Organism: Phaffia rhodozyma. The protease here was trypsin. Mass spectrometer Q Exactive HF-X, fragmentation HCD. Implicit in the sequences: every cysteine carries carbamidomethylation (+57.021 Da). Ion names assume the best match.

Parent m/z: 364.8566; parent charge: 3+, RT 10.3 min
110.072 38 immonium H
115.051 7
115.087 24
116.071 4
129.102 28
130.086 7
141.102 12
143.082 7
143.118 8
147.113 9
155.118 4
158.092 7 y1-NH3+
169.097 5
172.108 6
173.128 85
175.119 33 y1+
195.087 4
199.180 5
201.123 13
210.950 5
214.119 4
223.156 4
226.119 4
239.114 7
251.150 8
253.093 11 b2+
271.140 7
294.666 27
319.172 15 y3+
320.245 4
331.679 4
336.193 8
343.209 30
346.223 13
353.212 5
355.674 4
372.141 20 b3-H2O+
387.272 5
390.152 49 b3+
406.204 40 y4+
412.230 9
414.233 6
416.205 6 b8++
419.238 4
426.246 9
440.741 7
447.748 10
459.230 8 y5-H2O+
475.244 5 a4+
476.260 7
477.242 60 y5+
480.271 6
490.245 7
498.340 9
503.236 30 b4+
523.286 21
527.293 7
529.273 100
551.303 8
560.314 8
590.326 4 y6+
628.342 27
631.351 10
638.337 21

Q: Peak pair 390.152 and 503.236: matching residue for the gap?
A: The residue mass of leucine or isoleucine (L/I) is 113.084, which matches the gap of 113.084.

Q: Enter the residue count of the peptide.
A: 10 residues in total.

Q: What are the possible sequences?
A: DHHLIASGSR
Assignment confidence: confident